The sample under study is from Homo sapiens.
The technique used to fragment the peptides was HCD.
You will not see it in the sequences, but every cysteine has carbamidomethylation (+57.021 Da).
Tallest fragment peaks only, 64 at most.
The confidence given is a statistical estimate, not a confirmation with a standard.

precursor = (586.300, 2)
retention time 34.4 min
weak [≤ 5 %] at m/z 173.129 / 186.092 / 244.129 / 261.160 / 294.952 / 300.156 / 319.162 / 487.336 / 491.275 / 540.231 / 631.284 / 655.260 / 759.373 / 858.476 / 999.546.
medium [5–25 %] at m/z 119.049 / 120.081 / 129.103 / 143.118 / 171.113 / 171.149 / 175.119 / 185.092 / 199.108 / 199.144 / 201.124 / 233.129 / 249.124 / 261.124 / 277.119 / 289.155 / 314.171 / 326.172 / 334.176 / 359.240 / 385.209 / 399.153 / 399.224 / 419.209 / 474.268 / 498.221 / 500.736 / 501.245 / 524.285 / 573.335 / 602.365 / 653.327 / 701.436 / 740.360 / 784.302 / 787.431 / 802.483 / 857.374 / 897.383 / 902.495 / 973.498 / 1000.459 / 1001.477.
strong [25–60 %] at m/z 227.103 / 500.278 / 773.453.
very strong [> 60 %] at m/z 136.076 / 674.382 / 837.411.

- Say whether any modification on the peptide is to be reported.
  None.

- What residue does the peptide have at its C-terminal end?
  R (arginine).

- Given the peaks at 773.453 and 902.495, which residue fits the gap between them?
  That is a gap of 129.042, so it matches glutamate (E) (residue mass 129.043).

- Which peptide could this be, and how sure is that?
  GDPEVTVDALR (0.99)

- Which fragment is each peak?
  175.119 [y1] | 359.240 [y3] | 474.268 [y4] | 573.335 [y5] | 674.382 [y6] | 773.453 [y7] | 902.495 [y8] | 999.546 [y9] | 500.278 [y9^2+] | 399.153 [b4] | 498.221 [b5] | 491.275 [y9-H2O^2+] | 300.156 [internal DAL] | 326.172 [internal PEV] | 399.224 [internal VDAL]

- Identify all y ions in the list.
  y1, y3, y4, y5, y6, y7, y8 and y9.

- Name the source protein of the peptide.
  E3 ubiquitin-protein ligase HECTD3 (HECTD3, Q5T447), residues 745 to 755.